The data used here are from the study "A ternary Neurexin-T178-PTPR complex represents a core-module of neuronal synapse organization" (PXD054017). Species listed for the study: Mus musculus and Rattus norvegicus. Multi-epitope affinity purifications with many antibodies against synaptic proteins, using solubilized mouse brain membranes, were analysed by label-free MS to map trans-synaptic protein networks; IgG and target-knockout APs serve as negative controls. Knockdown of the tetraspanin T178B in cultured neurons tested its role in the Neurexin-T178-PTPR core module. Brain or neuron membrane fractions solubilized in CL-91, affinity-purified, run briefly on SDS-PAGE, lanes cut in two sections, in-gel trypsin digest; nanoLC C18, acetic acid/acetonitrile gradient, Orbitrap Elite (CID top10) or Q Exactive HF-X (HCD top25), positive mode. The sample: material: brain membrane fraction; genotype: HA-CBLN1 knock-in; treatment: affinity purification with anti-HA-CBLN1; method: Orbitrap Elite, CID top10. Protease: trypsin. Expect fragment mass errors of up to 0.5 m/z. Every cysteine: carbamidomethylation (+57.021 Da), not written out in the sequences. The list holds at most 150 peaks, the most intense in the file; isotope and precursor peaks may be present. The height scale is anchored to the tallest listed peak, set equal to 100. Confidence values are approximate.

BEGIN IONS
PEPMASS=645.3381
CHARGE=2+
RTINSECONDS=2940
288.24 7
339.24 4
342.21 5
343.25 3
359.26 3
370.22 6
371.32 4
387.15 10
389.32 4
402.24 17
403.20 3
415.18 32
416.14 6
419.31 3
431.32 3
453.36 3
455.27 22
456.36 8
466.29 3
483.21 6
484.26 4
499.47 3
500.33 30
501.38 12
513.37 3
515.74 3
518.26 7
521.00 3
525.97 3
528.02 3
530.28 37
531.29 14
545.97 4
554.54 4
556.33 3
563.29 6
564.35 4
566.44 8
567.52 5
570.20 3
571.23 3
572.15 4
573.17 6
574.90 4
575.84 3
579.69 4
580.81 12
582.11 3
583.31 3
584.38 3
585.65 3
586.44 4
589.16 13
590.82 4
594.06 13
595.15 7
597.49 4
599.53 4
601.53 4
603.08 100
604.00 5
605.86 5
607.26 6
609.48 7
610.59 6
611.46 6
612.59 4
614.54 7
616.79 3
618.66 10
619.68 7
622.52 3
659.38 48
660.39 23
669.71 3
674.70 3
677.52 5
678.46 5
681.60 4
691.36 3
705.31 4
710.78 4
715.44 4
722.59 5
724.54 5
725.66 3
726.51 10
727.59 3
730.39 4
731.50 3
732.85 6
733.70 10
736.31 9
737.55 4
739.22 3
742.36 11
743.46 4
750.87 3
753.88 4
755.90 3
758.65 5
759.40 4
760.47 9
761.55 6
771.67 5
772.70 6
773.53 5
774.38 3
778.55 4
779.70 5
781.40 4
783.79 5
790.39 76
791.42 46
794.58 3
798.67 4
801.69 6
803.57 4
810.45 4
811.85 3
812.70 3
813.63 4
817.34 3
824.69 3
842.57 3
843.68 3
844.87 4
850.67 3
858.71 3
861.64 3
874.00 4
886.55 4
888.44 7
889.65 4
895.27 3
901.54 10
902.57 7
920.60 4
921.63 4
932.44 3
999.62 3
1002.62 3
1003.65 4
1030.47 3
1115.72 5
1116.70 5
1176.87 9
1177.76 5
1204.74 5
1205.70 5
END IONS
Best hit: IKFE[-18.0106]MEQNLR (fairly high)
Molecular formula: C57H92N16O16S
Monoisotopic mass: 1288.6598 Da
Error: +1.4 ppm
Cleavages seen: 7 of 9
Order not shown by the fragments: K2-F3, L9-R10
Marked peaks: y2 288.24, y3 402.24, y4 530.28, y5 659.38, y6 790.39, y7 901.54, y9^2+ 589.16, b3 389.32, b4 500.33, b6 760.47, b7 888.44, y8-18 1030.47, b6-18 742.36, y3 iso1 403.20, b4 iso1 501.38, y4 iso1 531.29, y5 iso1 660.39, y6 iso1 791.42, y7 iso1 902.57